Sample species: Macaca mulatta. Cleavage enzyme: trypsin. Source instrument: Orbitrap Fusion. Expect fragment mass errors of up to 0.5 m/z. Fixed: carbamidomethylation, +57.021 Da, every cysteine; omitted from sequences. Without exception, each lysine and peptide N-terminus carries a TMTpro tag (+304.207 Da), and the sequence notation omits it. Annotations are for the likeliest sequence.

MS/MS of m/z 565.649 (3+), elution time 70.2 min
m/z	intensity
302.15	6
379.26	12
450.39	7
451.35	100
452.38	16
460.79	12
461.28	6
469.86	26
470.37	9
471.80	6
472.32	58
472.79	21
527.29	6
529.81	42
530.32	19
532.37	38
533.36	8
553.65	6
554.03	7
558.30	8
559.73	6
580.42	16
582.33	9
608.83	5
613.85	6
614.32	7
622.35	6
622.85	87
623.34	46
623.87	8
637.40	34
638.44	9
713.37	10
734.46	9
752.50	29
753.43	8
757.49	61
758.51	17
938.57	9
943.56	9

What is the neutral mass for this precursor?
That works out to 1693.925 Da: (m/z − 1.00728) × 3.

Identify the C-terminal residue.
Lysine (K).

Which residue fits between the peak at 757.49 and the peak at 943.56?
gap=186.07; residue=tryptophan (W); residue mass=186.08

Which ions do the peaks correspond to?
y1 (451.35), y2 (580.42), y3 (637.40), y4 (752.50), y5 (938.57), y5(2+) (469.86), y7(2+) (582.33), b2 (532.37), b4 (757.49), b4(2+) (379.26), b5 (943.56), b5(2+) (472.32), b6(2+) (529.81), b7(2+) (558.30), b8(2+) (622.85), y4-H2O (734.46), y5-H2O(2+) (460.79), b8-H2O(2+) (613.85), parent-H2O(3+) (559.73), y1 isotope (452.38), b2 isotope (533.36), y3 isotope (638.44), y4 isotope (753.43), b4 isotope (758.51)

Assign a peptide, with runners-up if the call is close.
LNPQWDGEK
Probability: 99%